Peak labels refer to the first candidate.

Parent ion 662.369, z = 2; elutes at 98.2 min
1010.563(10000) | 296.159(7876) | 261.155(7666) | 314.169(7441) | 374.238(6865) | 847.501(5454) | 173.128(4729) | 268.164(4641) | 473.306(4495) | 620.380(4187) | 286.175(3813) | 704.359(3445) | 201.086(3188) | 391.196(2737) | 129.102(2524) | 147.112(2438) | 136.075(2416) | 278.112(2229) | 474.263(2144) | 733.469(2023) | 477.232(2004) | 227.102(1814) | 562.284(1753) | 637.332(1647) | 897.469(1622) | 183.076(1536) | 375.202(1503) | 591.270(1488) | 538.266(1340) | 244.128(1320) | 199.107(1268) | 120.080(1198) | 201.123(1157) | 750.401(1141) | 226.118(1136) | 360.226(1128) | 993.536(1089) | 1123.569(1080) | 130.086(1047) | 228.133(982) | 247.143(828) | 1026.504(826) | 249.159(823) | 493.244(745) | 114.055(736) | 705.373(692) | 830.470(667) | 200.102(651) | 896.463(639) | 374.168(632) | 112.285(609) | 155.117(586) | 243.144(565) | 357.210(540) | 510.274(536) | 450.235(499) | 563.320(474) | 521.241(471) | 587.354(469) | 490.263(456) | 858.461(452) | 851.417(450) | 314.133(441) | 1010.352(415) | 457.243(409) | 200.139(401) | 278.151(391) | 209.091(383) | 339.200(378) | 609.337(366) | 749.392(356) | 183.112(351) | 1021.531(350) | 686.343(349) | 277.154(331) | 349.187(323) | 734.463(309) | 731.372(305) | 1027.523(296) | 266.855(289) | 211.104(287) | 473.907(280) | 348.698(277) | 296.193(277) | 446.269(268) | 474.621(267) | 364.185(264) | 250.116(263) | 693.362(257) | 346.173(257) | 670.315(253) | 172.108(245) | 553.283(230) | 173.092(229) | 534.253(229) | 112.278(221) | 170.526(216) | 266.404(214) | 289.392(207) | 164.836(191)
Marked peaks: 147.112 y1+ +K, 261.155 y2+ +N, 374.238 y3+ +I, 473.306 y4+ +V, 620.380 y5+ +F, 847.501 y7+ +NL, 1010.563 y8+ +Y, 114.055 b1+ +[+42.0106]-A, 201.086 b2+ +S, 314.169 b3+ +I, 477.232 b4+ +Y, 591.270 b5+ +N, 704.359 b6+ +L, 129.102 y1-H2O+, 130.086 y1-NH3+, 243.144 y2-H2O+, 244.128 y2-NH3+, 357.210 y3-NH3+, 830.470 y7-NH3+, 993.536 y8-NH3+, 183.076 b2-H2O+, 296.159 b3-H2O+, 686.343 b6-H2O+, 173.092 a2+, 286.175 a3+, 173.128 SI-CO internal, 183.112 SI-H2O internal, 200.139 NL-CO internal, 201.123 SI internal, 228.133 NL internal, 247.143 FV internal, 249.159 IY-CO internal, 250.116 YN-CO internal, 277.154 IY internal, 278.112 YN internal, 346.173 SIY-H2O internal, 360.226 LFV internal, 364.185 SIY internal, 375.202 NLF internal, 391.196 IYN internal, 538.266 YNLF internal, 120.080 imm. F, 136.075 imm. Y
Best hit: [+42.0106]-ASIYNLFVINK - confident, 99%
Formula: C63H98N14O17; Theoretical neutral mass: 1322.7234 Da; Bonds covered: 10 of 10; Protein: Trafficking protein particle complex subunit (AXG93_684s1210, A0A176W8W5); Location: 75-85; Protein's organism: Marchantia polymorpha; Neutral mass: 1322.723 Da

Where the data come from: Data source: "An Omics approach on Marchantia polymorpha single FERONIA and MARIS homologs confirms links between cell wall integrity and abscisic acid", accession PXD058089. Sample: Marchantia polymorpha. Sample details: run type: fraction series; material: thallus with rhizoids; pooled conditions: Tak-1, Tak-2, Mpfer-1, Mpmri-1; extract: strong cation exchange fractionation; fraction: SCX fraction 5. Proteins were digested with trypsin. The peptide ions were fragmented by HCD; the mass spectrometer was Q Exactive Plus.